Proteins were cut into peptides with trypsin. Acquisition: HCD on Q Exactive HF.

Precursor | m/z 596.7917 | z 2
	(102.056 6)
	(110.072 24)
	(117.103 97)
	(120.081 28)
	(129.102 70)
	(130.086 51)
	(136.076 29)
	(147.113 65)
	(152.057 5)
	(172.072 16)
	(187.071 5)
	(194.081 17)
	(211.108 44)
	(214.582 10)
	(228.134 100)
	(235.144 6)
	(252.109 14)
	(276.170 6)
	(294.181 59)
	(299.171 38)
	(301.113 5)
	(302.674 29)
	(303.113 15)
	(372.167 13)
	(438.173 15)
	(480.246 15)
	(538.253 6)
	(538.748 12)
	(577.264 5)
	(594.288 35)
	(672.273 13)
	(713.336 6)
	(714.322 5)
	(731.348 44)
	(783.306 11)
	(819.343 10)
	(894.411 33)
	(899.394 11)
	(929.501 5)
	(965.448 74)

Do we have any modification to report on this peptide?
The answer is no.

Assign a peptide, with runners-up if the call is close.
LNAYHNGEFK (confident, 99%)

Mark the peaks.
102.056 -> Imm-E | 110.072 -> Imm-H | 120.081 -> Imm-F | 129.102 -> y1-H2O | 130.086 -> y1-NH3 | 136.076 -> Imm-Y | 147.113 -> y1 | 172.072 -> internal NG | 187.071 -> internal GE | 211.108 -> b2-NH3 | 228.134 -> b2 | 252.109 -> internal HN | 276.170 -> y2-H2O | 294.181 -> y2 | 299.171 -> b3 | 301.113 -> internal NGE | 372.167 -> internal AYH | 438.173 -> internal HNGE | 480.246 -> y4 | 577.264 -> y5-NH3 | 594.288 -> y5 | 713.336 -> b6 | 714.322 -> y6-NH3 | 731.348 -> y6 | 894.411 -> y7 | 899.394 -> b8 | 965.448 -> y8